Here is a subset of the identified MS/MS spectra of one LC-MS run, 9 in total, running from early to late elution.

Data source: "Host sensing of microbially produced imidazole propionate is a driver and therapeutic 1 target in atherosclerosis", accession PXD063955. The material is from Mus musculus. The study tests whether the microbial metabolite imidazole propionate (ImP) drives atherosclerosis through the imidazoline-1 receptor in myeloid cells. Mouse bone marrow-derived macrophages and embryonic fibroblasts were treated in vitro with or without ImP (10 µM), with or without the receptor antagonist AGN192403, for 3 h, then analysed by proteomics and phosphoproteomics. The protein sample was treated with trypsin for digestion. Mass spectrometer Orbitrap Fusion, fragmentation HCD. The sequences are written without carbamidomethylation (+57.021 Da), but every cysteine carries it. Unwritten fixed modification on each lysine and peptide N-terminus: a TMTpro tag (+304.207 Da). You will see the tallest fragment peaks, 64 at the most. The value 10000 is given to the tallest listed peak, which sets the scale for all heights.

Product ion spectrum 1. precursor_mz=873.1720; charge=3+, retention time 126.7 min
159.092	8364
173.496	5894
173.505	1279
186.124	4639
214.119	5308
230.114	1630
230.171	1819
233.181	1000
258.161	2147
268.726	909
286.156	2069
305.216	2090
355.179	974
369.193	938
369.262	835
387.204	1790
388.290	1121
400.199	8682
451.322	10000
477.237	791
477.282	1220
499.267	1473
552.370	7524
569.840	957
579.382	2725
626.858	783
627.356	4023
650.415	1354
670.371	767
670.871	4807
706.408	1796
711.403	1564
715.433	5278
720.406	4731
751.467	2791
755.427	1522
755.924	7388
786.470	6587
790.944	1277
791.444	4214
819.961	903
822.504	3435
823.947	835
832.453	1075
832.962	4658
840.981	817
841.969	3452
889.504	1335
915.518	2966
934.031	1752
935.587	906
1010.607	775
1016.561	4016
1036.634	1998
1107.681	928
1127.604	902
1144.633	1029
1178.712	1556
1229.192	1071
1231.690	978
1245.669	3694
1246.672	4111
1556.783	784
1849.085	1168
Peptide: KGSEQDSVAATLATAQK
How sure: 99%
Lower-ranked matches: none in contention
Modifications: only the fixed ones | Calculated monoisotopic mass: 2616.4904 Da | Share of listed intensity explained: 40% | Bonds covered: 13 of 16 | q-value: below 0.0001 | Taxon: Mus musculus | Observed mass: 2616.494 Da | Residues whose order the peaks leave open: G2-Q5
Identified fragments: 451.322 = y1, 579.382 = y2, 650.415 = y3, 751.467 = y4, 822.504 = y5, 935.587 = y6, 1036.634 = y7, 1107.681 = y8, 1178.712 = y9, 369.262 = b1^2, 569.840 = b5^2, 627.356 = b6^2, 670.871 = b7^2, 720.406 = b8^2, 755.924 = b9^2, 791.444 = b10^2, 841.969 = b11^2, 934.031 = b13^2, 711.403 = b8-H2O^2, 832.962 = b11-H2O^2, 889.504 = b12-H2O^2, 305.216 = whole tag

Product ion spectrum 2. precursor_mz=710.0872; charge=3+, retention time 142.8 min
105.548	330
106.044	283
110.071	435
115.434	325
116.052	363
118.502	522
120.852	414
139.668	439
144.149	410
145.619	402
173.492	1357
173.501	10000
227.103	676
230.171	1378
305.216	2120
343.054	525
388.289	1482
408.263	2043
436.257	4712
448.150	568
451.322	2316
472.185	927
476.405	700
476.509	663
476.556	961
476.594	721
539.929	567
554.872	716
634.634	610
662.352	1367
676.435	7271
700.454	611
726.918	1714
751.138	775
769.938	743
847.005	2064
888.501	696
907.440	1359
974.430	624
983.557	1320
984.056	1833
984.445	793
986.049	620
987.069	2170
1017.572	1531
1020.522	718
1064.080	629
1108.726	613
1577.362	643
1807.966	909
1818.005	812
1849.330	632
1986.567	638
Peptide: MPEMNIKPQK
How sure: 99%
Lower-ranked matches: none in contention
Modifications: only the fixed ones | Calculated monoisotopic mass: 2127.2366 Da | Share of listed intensity explained: 42% | Bonds covered: 6 of 9 | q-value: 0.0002 | Taxon: Mus musculus | Observed mass: 2127.240 Da | Residues whose order the peaks leave open: P2-E3, M4-N5, P8-Q9
Identified fragments: 451.322 = y1, 676.435 = y3, 554.872 = y4^2, 847.005 = y9^2, 436.257 = b1, 662.352 = b3, 907.440 = b5, 1020.522 = b6, 726.918 = b7^2, 408.263 = a1, 472.185 = internal PEMN, 1017.572 = internal PEMNIK, 305.216 = whole tag

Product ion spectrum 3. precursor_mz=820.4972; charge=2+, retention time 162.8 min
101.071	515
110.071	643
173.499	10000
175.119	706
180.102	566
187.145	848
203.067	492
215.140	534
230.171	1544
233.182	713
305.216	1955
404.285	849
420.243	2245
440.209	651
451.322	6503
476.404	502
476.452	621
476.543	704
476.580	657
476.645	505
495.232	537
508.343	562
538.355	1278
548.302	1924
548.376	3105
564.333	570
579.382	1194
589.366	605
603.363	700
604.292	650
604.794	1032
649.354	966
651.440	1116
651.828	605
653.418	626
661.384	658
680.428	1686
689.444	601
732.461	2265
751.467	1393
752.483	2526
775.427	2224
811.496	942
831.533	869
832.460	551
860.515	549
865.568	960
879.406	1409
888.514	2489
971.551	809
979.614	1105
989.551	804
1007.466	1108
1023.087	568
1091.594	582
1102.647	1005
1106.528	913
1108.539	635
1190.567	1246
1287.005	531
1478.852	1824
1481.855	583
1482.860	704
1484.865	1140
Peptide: DQLNITLSK
How sure: 99%
Lower-ranked matches: none in contention
Modifications: only the fixed ones | Calculated monoisotopic mass: 1638.9802 Da | Share of listed intensity explained: 36% | Bonds covered: 8 of 8 | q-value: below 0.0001 | Taxon: Mus musculus | Observed mass: 1638.980 Da | Residues whose order the peaks leave open: none
Identified fragments: 451.322 = y1, 538.355 = y2, 651.440 = y3, 752.483 = y4, 865.568 = y5, 979.614 = y6, 420.243 = b1, 548.302 = b2, 661.384 = b3, 775.427 = b4, 888.514 = b5, 1102.647 = b7, 971.551 = b6-H2O, 860.515 = a5, 811.496 = precursor-H2O^2, 101.071 = Q immonium, 305.216 = whole tag

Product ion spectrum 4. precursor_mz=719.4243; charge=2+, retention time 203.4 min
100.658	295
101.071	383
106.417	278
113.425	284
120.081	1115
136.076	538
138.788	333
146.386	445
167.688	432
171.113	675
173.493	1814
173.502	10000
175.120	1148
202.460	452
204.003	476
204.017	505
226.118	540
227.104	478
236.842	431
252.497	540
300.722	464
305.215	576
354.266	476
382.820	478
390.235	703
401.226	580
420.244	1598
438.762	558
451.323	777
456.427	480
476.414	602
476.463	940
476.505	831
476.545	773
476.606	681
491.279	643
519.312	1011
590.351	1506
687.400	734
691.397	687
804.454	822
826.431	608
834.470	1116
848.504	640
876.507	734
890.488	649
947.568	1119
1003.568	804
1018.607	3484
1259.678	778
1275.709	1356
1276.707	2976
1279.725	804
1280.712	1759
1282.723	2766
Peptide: DAVTQALFLR
How sure: 99%
Lower-ranked matches: none in contention
Modifications: only the fixed ones | Calculated monoisotopic mass: 1436.8312 Da | Share of listed intensity explained: 25% | Bonds covered: 7 of 9 | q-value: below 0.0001 | Taxon: Mus musculus | Observed mass: 1436.834 Da | Residues whose order the peaks leave open: Q5-A6, F8-L9
Identified fragments: 175.120 = y1, 848.504 = y7, 947.568 = y8, 1018.607 = y9, 420.244 = b1, 491.279 = b2, 590.351 = b3, 691.397 = b4, 890.488 = b6, 1003.568 = b7, 101.071 = Q immonium, 120.081 = F immonium, 305.215 = whole tag

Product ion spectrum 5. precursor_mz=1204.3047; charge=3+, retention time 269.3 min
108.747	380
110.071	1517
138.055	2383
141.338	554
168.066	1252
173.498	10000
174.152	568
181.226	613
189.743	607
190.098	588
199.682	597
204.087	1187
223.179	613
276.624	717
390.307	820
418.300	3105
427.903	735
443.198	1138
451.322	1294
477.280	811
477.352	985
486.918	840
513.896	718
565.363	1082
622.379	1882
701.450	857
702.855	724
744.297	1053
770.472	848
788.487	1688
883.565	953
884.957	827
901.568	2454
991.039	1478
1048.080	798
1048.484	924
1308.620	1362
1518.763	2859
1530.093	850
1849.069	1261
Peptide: ISPVSLPQCATGEVVHIPIGPEDDTENK
How sure: 90%
Lower-ranked matches: none in contention
Modifications: only the fixed ones | Calculated monoisotopic mass: 3609.8846 Da | Share of listed intensity explained: 38% | Bonds covered: 9 of 27 | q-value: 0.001 | Taxon: Mus musculus | Observed mass: 3609.892 Da | Residues whose order the peaks leave open: S2-V4, P7-V15, H16-I17, P18-I19, G20-E26
Identified fragments: 451.322 = y1, 565.363 = y2, 1308.620 = y9, 1518.763 = y11, 884.957 = y13^2, 418.300 = b1, 701.450 = b4, 788.487 = b5, 901.568 = b6, 702.855 = y10-NH3^2, 770.472 = b5-H2O, 883.565 = b6-H2O, 390.307 = a1, 110.071 = H immonium

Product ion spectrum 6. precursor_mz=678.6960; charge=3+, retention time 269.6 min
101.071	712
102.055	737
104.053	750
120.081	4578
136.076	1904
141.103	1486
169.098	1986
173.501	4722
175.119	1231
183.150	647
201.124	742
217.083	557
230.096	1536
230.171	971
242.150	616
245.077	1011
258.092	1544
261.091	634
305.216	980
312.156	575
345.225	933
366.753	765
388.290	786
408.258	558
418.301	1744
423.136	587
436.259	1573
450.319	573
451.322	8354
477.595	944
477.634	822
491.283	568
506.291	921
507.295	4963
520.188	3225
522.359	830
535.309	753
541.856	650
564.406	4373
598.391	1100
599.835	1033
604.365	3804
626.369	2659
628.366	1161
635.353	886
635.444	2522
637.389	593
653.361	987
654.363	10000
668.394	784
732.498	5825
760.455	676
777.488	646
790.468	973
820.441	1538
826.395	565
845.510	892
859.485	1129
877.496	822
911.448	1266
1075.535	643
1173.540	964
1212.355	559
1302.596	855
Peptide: MAFPCFDEPALK
How sure: 99%
Lower-ranked matches: none in contention
Modifications: only the fixed ones | Calculated monoisotopic mass: 2033.0611 Da | Share of listed intensity explained: 61% | Bonds covered: 9 of 11 | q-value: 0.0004 | Observed mass: 2033.066 Da | Residues whose order the peaks leave open: P4-C5, F6-D7
Identified fragments: 451.322 = y1, 564.406 = y2, 635.444 = y3, 732.498 = y4, 366.753 = y4^2, 436.259 = b1, 507.295 = b2, 654.363 = b3, 911.448 = b5, 1173.540 = b7, 1302.596 = b8, 408.258 = a1, 626.369 = a3, 141.103 = internal PA-CO, 169.098 = internal PA, 217.083 = internal DE-CO, 230.096 = internal PC-CO, 245.077 = internal DE, 258.092 = internal PC, 423.136 = internal CFD, 520.188 = internal PCFD, 102.055 = E immonium, 104.053 = M immonium, 120.081 = F immonium, 305.216 = whole tag

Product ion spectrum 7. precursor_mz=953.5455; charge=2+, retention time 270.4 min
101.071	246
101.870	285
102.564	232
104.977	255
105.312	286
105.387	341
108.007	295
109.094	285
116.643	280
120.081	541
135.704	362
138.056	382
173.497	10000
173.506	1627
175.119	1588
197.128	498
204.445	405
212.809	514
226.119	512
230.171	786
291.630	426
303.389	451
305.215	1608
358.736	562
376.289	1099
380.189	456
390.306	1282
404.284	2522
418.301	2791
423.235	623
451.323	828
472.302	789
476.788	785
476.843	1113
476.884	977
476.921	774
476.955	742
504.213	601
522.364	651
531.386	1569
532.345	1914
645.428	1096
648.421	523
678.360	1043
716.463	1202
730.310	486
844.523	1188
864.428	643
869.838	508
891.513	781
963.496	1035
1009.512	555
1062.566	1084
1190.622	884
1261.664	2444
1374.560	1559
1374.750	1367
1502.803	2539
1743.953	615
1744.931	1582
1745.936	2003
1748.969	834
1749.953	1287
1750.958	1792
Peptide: VQIAQVVGESTAMLR
How sure: 99%
Lower-ranked matches: none in contention
Modifications: only the fixed ones | Calculated monoisotopic mass: 1905.0678 Da | Share of listed intensity explained: 34% | Bonds covered: 9 of 14 | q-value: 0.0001 | Taxon: Mus musculus | Observed mass: 1905.076 Da | Residues whose order the peaks leave open: G8-E9, S10-L14
Identified fragments: 175.119 = y1, 678.360 = y6, 864.428 = y8, 963.496 = y9, 1062.566 = y10, 1190.622 = y11, 1261.664 = y12, 1374.750 = y13, 1502.803 = y14, 404.284 = b1, 532.345 = b2, 645.428 = b3, 716.463 = b4, 844.523 = b5, 376.289 = a1, 101.071 = Q immonium, 305.215 = whole tag

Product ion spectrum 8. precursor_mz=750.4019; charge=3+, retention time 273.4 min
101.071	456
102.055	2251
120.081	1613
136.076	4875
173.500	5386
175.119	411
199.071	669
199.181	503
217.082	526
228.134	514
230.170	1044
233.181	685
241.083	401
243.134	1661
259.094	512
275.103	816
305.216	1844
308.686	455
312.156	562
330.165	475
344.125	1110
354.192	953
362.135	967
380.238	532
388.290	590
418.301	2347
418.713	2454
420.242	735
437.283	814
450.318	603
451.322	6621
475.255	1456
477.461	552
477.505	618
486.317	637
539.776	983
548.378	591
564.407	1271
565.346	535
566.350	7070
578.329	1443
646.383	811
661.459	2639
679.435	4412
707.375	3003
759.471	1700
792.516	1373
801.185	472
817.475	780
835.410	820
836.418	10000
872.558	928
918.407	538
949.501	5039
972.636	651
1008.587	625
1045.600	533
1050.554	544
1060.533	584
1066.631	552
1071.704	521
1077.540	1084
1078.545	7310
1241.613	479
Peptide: LCEELEYSELLDK
How sure: 99%
Lower-ranked matches: none in contention
Modifications: only the fixed ones | Calculated monoisotopic mass: 2248.1794 Da | Share of listed intensity explained: 62% | Bonds covered: 11 of 12 | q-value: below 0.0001 | Observed mass: 2248.184 Da | Residues whose order the peaks leave open: S8-E9
Identified fragments: 451.322 = y1, 566.350 = y2, 679.435 = y3, 792.516 = y4, 1008.587 = y6, 418.301 = b1, 578.329 = b2, 707.375 = b3, 836.418 = b4, 949.501 = b5, 1078.545 = b6, 1241.613 = b7, 1060.533 = b6-H2O, 1050.554 = a6, 199.071 = internal SE-H2O, 217.082 = internal SE, 241.083 = internal EE-H2O, 243.134 = internal EL, 259.094 = internal EE, 312.156 = internal SEL-H2O, 330.165 = internal SEL, 102.055 = E immonium, 136.076 = Y immonium, 305.216 = whole tag
Probable second peptide in the scan: GVQGIIVVNTEGIPIK (3+, m/z 749.13): 564.407 = y2, 646.383 = b4, 661.459 = y3, 759.471 = b5, 872.558 = b6

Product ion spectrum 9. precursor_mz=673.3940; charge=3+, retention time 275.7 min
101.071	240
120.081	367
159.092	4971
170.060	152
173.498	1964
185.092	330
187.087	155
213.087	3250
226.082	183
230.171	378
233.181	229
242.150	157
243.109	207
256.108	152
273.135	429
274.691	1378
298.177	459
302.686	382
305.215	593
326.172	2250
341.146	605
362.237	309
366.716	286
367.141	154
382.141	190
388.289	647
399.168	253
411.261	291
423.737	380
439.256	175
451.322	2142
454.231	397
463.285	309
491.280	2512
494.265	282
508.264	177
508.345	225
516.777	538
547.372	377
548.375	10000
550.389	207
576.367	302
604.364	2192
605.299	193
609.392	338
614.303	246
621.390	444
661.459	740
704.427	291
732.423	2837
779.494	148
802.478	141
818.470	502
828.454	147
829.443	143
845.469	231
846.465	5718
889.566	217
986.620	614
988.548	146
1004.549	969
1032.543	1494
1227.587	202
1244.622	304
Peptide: GELQNWPDLLPK
How sure: 99%
Lower-ranked matches: none in contention
Modifications: only the fixed ones | Calculated monoisotopic mass: 2017.1494 Da | Share of listed intensity explained: 80% | Bonds covered: 11 of 11 | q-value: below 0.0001 | Taxon: Mus musculus | Observed mass: 2017.160 Da | Residues whose order the peaks leave open: none
Identified fragments: 451.322 = y1, 548.375 = y2, 274.691 = y2^2, 661.459 = y3, 889.566 = y5, 986.620 = y6, 362.237 = b1, 491.280 = b2, 604.364 = b3, 732.423 = b4, 846.465 = b5, 1032.543 = b6, 1244.622 = b8, 828.454 = b5-H2O, 829.443 = b5-NH3, 463.285 = a2, 576.367 = a3, 704.427 = a4, 818.470 = a5, 1004.549 = a6, 185.092 = internal PD-CO, 213.087 = internal PD, 242.150 = internal LQ, 243.109 = internal QN, 326.172 = internal PDL, 399.168 = internal WPD, 439.256 = internal PDLL, 101.071 = Q immonium, 159.092 = W immonium, 305.215 = whole tag